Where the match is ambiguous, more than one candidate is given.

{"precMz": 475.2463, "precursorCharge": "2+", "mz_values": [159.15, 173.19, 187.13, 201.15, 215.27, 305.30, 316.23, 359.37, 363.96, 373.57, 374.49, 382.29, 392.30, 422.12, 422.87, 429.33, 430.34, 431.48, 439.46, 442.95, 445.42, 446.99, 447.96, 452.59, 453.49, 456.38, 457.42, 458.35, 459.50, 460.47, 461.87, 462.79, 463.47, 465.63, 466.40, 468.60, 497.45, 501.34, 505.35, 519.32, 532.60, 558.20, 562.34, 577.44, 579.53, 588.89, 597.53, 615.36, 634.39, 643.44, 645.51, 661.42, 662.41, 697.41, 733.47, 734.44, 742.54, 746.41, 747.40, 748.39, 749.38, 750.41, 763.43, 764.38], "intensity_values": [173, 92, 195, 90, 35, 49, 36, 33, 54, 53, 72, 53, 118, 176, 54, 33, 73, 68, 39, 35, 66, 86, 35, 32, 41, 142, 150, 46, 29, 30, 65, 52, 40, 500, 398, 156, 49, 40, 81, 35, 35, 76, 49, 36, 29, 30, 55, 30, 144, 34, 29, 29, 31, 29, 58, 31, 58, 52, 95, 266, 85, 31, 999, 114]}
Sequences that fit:
1. SVEEISASK (99%)
Elemental formula: C39H68N10O17 | Theoretical neutral mass: 948.4764 Da | Precursor error: +1.7 ppm | Share of listed intensity explained: 33% | Cleavages seen: 5 of 8 | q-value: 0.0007 | From protein: Protein TFG (CGI_10009756, K1PJM5) | Residues: 197-205 | Measured neutral mass: 948.478 Da
Peaks accounted for: 159.15 (a2) | 187.13 (b2) | 305.30 (y3) | 316.23 (b3) | 392.30 (y4) | 505.35 (y5) | 634.39 (y6) | 746.41 (y7-17) | 763.43 (y7) | 764.38 (y7 13C)

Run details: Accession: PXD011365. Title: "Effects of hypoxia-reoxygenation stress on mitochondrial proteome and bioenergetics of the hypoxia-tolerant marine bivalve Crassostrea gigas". The sample comes from Magallana gigas. Sample details: material: gill mitochondria; extract: phosphoprotein-enriched mitochondrial proteins. The digestion used trypsin. MS2 resolution: low (0.5 m/z tolerance).